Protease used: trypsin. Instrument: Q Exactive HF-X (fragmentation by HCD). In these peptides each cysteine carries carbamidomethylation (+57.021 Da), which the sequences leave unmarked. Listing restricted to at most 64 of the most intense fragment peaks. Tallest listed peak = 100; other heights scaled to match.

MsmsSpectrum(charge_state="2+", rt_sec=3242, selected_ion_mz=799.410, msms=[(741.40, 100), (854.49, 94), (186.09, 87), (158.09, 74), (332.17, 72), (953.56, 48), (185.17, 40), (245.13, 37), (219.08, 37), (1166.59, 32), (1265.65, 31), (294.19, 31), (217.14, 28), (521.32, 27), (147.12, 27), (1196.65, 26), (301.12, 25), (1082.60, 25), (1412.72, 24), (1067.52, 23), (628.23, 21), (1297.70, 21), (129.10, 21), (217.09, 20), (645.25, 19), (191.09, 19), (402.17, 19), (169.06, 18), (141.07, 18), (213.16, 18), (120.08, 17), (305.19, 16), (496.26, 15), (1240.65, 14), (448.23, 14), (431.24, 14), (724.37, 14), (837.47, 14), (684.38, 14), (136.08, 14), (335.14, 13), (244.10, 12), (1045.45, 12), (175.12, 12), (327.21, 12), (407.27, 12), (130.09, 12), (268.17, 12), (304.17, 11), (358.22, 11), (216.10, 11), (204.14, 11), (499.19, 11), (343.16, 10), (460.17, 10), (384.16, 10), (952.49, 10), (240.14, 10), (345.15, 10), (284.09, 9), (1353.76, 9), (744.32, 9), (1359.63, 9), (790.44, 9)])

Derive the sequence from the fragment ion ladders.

The precursor has m/z 799.410 and charge 2+, which gives a neutral mass of 1596.805 Da.

y-ion ladder, read starting at the C-terminus, from H2O plus a proton (19.018):
y1 147.12: +128.10 = K
y2 294.19: +147.07 = F
y3 407.27: +113.08 = L/I
y4 521.32: +114.05 = N
y5 684.38: +163.06 = Y
y6 741.40: +57.02 = G
y7 854.49: +113.09 = L/I
y8 953.56: +99.07 = V
y9 1082.60: +129.04 = E
y10 1196.65: +114.05 = N
y11 1297.70: +101.05 = T
y12 1412.72: +115.02 = D
Remainder from the last y ion to MH+: 185.09 = maybe A + N, or G + Q; order not shown

b-ion series, N-terminus onward, starting at 1.007 (a proton):
b2 186.09: +185.08 = maybe A + N, or G + Q; order not shown
b3 301.12: +115.03 = D
b4 402.17: +101.05 = T
b6 645.25: +243.08 = maybe D + Q, or E + N; order not shown
b7 744.32: +99.07 = V

The steps fix <185.08>DTNEVLGYNLFK, where a mass stands for residues that they leave open. I and L are not distinguished.

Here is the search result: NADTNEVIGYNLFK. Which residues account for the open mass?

Gap 185.08 -> NA (185.080)
Total: 1596.778 Da calculated, 1596.805 Da from the precursor.

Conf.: 99%
Explained peaks: immonium F at 120.08 | y1-H2O at 129.10 | y1-NH3 at 130.09 | immonium Y at 136.08 | y1 at 147.12 | a2 at 158.09 | b2-NH3 at 169.06 | internal VI-CO at 185.17 | b2 at 186.09 | internal VI at 213.16 | internal TN at 216.10 | internal DT at 217.09 | internal NE at 244.10 | b3-NH3 at 284.09 | y2 at 294.19 | b3 at 301.12 | internal GYN at 335.14 | internal NEV at 343.16 | internal TNE at 345.15 | b4-H2O at 384.16 | b4 at 402.17 | y3 at 407.27 | internal IGYN at 448.23 | internal DTNE at 460.17 | b5-NH3 at 499.19 | y4 at 521.32 | b6-NH3 at 628.23 | b6 at 645.25 | y5 at 684.38 | y6-NH3 at 724.37 | y6 at 741.40 | b7 at 744.32 | y7-NH3 at 837.47 | y7 at 854.49 | y8 at 953.56 | y9 at 1082.60 | y10 at 1196.65 | y11 at 1297.70 | y12 at 1412.72